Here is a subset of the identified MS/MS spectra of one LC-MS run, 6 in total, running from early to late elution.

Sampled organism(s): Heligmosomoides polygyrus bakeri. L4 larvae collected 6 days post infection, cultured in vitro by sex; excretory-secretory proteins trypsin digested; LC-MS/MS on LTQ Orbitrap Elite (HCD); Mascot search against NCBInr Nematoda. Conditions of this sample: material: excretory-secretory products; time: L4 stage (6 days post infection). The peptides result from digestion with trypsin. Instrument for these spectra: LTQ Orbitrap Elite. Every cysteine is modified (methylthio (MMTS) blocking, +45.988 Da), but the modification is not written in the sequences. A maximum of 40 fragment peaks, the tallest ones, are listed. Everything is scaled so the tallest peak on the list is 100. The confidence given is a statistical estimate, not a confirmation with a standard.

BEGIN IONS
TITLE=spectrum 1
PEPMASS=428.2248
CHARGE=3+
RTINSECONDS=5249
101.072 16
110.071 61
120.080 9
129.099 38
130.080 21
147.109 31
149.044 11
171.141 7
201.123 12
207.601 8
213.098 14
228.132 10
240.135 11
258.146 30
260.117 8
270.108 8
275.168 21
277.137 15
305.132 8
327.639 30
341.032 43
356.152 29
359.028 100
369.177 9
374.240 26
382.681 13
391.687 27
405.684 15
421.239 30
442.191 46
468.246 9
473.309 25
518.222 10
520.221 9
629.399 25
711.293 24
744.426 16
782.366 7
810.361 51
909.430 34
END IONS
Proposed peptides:
1. (+26.02)-FMHPDGVVVQK | 0.85
Mods: an acetaldehyde adduct on the N-terminus
Calculated monoisotopic mass: 1281.6540 Da
Residues whose order the peaks leave open: F1-M2, Q10-K11
Ions assigned: 101.072 imm Q, 110.071 imm H, 120.080 imm F, 258.146 y2-17, 270.108 internal PDG, 275.168 y2, 277.137 a2, 305.132 b2, 327.639 b5^2+, 356.152 b6^2+, 369.177 internal PDGV, 374.240 y3, 405.684 b7^2+, 421.239 y8^2+, 442.191 b3, 468.246 internal PDGVV, 473.309 y4, 629.399 y6, 711.293 b6, 744.426 y7, 782.366 a7, 810.361 b7, 909.430 b8

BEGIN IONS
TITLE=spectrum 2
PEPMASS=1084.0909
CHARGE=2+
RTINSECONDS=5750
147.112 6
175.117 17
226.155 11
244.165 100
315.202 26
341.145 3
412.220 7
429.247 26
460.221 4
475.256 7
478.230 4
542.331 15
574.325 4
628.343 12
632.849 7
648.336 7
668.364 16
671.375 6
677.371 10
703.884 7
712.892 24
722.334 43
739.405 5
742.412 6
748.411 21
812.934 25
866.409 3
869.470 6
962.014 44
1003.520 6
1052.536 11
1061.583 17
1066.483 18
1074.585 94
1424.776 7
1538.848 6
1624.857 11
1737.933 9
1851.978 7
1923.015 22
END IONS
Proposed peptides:
1. ETQLRPILETTAAAEINAPK at M+1 | 0.90
Mods: none
Calculated monoisotopic mass: 2165.1692 Da
Residues whose order the peaks leave open: E1-R5, P6-A12
Ions assigned: 147.112 y1, 226.155 y2-18, 244.165 y2, 315.202 y3, 341.145 b3-18, 412.220 y4-17, 429.247 y4, 542.331 y5, 628.343 b5, 632.849 b11-18^2+, 668.364 b12-18^2+, 671.375 y6, 677.371 b12^2+, 703.884 b13-18^2+, 712.892 b13^2+, 739.405 b14-18^2+, 742.412 y7, 748.411 b14^2+, 812.934 b15^2+, 869.470 b16^2+, 962.014 b18^2+, 1074.585 precursor-18^2+, 1424.776 b13, 1538.848 y15, 1624.857 b15, 1737.933 b16, 1851.978 b17, 1923.015 b18

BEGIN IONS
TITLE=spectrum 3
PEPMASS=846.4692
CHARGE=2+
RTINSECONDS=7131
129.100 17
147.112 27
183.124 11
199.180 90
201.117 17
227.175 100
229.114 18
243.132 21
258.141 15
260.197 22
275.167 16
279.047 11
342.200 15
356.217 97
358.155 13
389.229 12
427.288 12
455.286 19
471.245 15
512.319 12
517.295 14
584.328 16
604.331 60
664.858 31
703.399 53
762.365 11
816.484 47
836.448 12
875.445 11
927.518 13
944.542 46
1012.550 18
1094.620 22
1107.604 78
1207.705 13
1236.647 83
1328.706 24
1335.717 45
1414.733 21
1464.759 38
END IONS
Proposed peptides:
1. LLEVEYQIVSQEIK at M+1 | 0.99
Mods: none
Calculated monoisotopic mass: 1689.9189 Da
Residues whose order the peaks leave open: Q11-E12
Ions assigned: 129.100 y1-18, 147.112 y1, 199.180 a2, 227.175 b2, 243.132 internal LE, 260.197 y2, 342.200 internal LEV, 356.217 b3, 427.288 a4, 455.286 b4, 471.245 internal LEVE, 517.295 y4, 584.328 b5, 604.331 y5, 703.399 y6, 816.484 y7, 875.445 b7, 927.518 y8-17, 944.542 y8, 1107.604 y9, 1236.647 y10, 1335.717 y11, 1464.759 y12

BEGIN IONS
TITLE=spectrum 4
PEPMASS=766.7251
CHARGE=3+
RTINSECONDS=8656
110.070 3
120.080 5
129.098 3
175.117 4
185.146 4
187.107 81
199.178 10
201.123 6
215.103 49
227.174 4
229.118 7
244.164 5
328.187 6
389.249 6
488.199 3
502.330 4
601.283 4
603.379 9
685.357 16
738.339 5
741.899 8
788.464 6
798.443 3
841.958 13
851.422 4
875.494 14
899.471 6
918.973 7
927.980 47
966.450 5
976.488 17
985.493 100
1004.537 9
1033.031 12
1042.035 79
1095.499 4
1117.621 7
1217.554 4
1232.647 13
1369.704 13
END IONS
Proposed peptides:
1. DVIDGDSLLHDLESGQTLTLR at M+1 | 0.99
Mods: none
Calculated monoisotopic mass: 2296.1547 Da
Residues whose order the peaks leave open: D1-V2, G15-Q16, T19-L20
Ions assigned: 110.070 imm H, 175.117 y1, 187.107 a2, 201.123 internal SL, 215.103 b2, 227.174 internal LL, 229.118 internal ID, 328.187 b3, 389.249 y3, 502.330 y4, 603.379 y5, 685.357 y12^2+, 741.899 y13^2+, 788.464 y7, 798.443 y14^2+, 841.958 y15^2+, 875.494 y8, 899.471 y16^2+, 918.973 y17-18^2+, 927.980 y17^2+, 976.488 y18-18^2+, 985.493 y18^2+, 1004.537 y9, 1033.031 y19-18^2+, 1042.035 y19^2+, 1117.621 y10, 1232.647 y11, 1369.704 y12

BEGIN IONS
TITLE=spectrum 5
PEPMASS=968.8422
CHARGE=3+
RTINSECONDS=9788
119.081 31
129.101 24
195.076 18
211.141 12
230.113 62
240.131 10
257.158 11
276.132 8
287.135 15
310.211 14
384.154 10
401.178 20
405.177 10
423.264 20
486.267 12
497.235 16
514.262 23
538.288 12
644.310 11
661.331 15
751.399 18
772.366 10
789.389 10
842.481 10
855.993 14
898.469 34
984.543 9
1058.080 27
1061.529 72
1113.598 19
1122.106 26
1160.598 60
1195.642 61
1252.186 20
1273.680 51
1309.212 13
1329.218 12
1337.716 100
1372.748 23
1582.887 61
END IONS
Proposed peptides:
1. TQGNLFQFEQKPLVIVYFNVDYLK at M+1 | 0.90
Mods: none
Calculated monoisotopic mass: 2902.5269 Da
Residues whose order the peaks leave open: T1-Q2, E9-Q10, P12-L13, N19-V20, Y22-K24
Ions assigned: 129.101 y1-18, 230.113 b2, 276.132 internal FQ, 287.135 b3, 310.211 internal PLV, 384.154 b4-17, 401.178 b4, 405.177 internal QFE, 423.264 y3, 486.267 a5, 497.235 b5-17, 514.262 b5, 538.288 y4, 644.310 b6-17, 661.331 b6, 751.399 y6, 772.366 b7-17, 789.389 b7, 855.993 y14^2+, 898.469 y7, 984.543 y16^2+, 1058.080 y17^2+, 1061.529 y8, 1113.598 y18-17^2+, 1122.106 y18^2+, 1160.598 y9, 1195.642 y19^2+, 1252.186 y20^2+, 1273.680 y10, 1309.212 y21^2+, 1337.716 y22^2+, 1372.748 y11, 1582.887 y13

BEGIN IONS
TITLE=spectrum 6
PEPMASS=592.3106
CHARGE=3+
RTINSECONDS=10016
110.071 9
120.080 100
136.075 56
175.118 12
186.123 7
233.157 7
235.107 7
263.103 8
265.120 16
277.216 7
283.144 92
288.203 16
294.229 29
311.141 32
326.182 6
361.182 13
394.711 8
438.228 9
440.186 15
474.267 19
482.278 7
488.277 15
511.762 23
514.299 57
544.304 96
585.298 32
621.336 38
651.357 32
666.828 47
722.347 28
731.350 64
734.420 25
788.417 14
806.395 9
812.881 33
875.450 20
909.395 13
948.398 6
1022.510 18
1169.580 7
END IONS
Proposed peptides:
1. AGTPDDVAEAILFLADR at M+1 | 0.90
Mods: none
Calculated monoisotopic mass: 1772.8945 Da
Residues whose order the peaks leave open: A1-I11, A15-D16
Ions assigned: 120.080 imm F, 175.118 y1, 361.182 y3, 474.267 y4, 621.336 y5, 734.420 y6, 909.395 b10-18